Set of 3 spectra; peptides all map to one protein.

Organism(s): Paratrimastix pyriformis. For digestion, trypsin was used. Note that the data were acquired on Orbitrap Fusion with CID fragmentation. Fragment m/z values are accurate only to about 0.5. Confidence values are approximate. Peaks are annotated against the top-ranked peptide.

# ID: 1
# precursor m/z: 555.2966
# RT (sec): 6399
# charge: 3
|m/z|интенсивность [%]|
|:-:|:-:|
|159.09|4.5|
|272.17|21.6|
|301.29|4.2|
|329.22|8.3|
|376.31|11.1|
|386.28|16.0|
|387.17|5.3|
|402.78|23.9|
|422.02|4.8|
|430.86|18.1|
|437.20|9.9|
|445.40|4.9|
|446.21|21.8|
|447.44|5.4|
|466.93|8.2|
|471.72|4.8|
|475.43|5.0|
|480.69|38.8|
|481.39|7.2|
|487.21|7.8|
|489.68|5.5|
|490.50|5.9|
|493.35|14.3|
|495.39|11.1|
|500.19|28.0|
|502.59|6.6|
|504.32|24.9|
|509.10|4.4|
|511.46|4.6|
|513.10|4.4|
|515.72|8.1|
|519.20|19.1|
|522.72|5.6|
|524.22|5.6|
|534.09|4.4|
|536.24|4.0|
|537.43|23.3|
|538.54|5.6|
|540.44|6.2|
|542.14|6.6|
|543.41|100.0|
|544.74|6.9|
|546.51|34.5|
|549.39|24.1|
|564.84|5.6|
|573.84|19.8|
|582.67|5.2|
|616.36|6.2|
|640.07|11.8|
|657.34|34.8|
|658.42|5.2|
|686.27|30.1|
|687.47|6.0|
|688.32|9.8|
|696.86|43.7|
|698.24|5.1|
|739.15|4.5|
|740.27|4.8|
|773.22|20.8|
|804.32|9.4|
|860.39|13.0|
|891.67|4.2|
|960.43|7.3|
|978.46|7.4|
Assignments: 272.17 is y2 | 386.28 is y3 | 500.19 is y4 | 686.27 is y5 | 773.22 is y6 | 860.39 is y7 | 430.86 is y7²⁺ | 504.32 is y8²⁺ | 301.29 is b1 | 487.21 is b3 | 657.34 is b5 | 329.22 is b5²⁺ | 804.32 is b6 | 402.78 is b6²⁺ | 446.21 is b7²⁺ | 978.46 is b8 | 489.68 is b8²⁺ | 640.07 is b10²⁺ | 696.86 is b11²⁺ | 495.39 is y8-H2O²⁺ | 437.20 is b7-H2O²⁺ | 960.43 is b8-H2O | 480.69 is b8-H2O²⁺ | 573.84 is b9-H2O²⁺ | 688.32 is b11-H2O²⁺ or b11-NH3²⁺ | 549.39 is parent-H2O³⁺ | 159.09 is imm W | 658.42 is b5 iso1
First choice: (tmt)-AVSAVFSSWNNPR
Probability correct: 99%
Other possibilities: n/a

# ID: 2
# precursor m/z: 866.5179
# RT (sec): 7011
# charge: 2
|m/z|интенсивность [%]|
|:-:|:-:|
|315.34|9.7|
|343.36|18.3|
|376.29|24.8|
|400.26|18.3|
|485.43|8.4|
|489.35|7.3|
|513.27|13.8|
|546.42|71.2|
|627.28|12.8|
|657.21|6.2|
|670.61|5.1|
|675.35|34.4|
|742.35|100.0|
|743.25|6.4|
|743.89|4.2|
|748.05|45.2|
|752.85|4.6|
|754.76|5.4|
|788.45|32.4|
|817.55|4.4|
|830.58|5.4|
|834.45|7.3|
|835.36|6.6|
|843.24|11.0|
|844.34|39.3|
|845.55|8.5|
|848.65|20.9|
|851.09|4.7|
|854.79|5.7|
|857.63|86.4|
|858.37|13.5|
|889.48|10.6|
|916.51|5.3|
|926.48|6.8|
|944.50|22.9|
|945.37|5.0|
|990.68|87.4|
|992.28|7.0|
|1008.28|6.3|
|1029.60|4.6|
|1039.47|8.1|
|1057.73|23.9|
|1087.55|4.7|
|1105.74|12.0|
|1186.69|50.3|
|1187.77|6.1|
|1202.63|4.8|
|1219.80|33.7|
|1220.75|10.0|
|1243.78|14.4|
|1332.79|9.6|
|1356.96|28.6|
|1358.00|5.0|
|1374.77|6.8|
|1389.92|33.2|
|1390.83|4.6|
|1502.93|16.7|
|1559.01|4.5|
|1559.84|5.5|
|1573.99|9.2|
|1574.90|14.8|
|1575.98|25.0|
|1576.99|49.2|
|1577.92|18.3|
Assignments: 376.29 is y1 | 489.35 is y2 | 546.42 is y3 | 675.35 is y4 | 788.45 is y5 | 889.48 is y6 | 990.68 is y7 | 1105.74 is y8 | 1219.80 is y9 | 1332.79 is y10 | 1389.92 is y11 | 343.36 is b1 | 400.26 is b2 | 513.27 is b3 | 627.28 is b4 | 742.35 is b5 | 944.50 is b7 | 1057.73 is b8 | 1186.69 is b9 | 1243.78 is b10 | 1356.96 is b11 | 1087.55 is y8-H2O | 1202.63 is y9-NH3 | 926.48 is b7-H2O | 1039.47 is b8-H2O | 315.34 is a1 | 485.43 is a3 | 916.51 is a7 | 1029.60 is a8 | 857.63 is parent-H2O²⁺ | 858.37 is parent-NH3²⁺ | 743.25 is b5 iso1 | 945.37 is b7 iso1 | 1187.77 is b9 iso1 | 1220.75 is y9 iso1 | 1358.00 is b11 iso1 | 1390.83 is y11 iso1
First choice: (tmt)-LGLNDTTIEGLK(tmt)
Probability correct: 99%
Other possibilities: n/a

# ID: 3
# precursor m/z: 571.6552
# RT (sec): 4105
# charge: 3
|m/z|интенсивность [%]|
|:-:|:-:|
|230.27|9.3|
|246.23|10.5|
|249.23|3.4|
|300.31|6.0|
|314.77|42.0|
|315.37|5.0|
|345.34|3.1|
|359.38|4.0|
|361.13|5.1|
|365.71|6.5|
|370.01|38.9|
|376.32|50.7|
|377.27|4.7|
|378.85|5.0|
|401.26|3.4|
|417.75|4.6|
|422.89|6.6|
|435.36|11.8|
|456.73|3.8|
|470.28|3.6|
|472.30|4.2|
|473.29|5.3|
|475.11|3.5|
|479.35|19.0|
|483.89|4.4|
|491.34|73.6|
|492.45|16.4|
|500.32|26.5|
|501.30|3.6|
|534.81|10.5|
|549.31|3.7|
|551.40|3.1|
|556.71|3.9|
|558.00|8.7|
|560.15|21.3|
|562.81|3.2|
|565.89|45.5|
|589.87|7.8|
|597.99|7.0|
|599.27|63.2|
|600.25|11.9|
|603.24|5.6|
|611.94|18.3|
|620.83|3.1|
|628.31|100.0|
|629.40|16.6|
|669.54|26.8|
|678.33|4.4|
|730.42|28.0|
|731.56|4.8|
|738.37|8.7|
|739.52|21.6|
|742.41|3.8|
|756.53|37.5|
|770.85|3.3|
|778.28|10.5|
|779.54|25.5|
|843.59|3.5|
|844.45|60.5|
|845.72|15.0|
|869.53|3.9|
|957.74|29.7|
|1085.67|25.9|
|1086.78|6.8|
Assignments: 376.32 is y1 | 491.34 is y2 | 246.23 is y2²⁺ | 628.31 is y3 | 314.77 is y3²⁺ | 756.53 is y4 | 378.85 is y4²⁺ | 869.53 is y5 | 435.36 is y5²⁺ | 558.00 is y7²⁺ | 401.26 is b2 | 500.32 is b3 | 599.27 is b4 | 730.42 is b5 | 365.71 is b5²⁺ | 844.45 is b6 | 422.89 is b6²⁺ | 479.35 is b7²⁺ | 1085.67 is b8 | 611.94 is b9²⁺ | 669.54 is b10²⁺ | 473.29 is y2-H2O | 738.37 is y4-H2O | 739.52 is y4-NH3 | 472.30 is a3 | 565.89 is parent-H2O³⁺ | 377.27 is y1 iso1 | 501.30 is b3 iso1 | 600.25 is b4 iso1 | 629.40 is y3 iso1 | 731.56 is b5 iso1 | 1086.78 is b8 iso1
First choice: (tmt)-GNVVMNIQHDK(tmt)
Probability correct: 99%
Other possibilities: n/a

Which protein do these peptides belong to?
Pyruvate, phosphate dikinase (PPDK, A0SNX6).

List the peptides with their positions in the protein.
LGLNDTTIEGLK (104-115), GNVVMNIQHDK (136-146), AVSAVFSSWNNPR (201-213).

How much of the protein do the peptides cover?
Of the 878 residues in the protein, the peptides cover 36, or 4%.